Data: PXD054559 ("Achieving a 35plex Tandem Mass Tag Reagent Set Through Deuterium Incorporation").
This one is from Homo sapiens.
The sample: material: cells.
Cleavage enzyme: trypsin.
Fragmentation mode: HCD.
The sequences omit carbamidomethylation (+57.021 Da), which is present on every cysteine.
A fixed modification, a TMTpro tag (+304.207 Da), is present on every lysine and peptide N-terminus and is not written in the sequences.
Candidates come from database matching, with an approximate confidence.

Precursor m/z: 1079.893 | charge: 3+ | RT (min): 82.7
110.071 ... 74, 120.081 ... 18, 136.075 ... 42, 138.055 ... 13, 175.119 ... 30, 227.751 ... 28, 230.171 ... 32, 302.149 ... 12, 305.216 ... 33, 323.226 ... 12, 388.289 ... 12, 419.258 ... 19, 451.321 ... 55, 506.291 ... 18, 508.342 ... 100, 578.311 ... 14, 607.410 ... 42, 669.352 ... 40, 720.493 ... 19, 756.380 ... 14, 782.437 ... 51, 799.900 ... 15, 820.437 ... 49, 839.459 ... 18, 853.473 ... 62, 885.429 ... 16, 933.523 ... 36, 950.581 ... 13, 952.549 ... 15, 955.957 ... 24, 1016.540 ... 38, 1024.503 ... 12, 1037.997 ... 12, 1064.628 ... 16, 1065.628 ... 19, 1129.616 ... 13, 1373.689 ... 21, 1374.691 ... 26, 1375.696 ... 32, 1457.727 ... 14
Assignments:
- 451.321: y1 +K
- 508.342: y2 +G
- 607.410: y3 +V
- 720.493: y4 +L
- 950.581: y6 +TE
- 1064.628: y7 +N
- 419.258: b1 +N
- 506.291: b2 +S
- 669.352: b3 +Y
- 782.437: b4 +I
- 853.473: b5 +A
- 1016.540: b6 +Y
- 1129.616: b7 +I
- 1373.689: b9 +ED
- 885.429: b13 2+
- 1037.997: b16 2+ +GTF
- 110.071: H immonium
- 120.081: F immonium
- 136.075: Y immonium
- 305.216: cleaved tag
- 1065.628: y7 M+1
- 1374.691: b9 M+1
- 1375.696: b9 M+2
Best match: NSYIAYIEDHSGN[+0.9840]GTFVNTELVGK
Chance of being right: 75%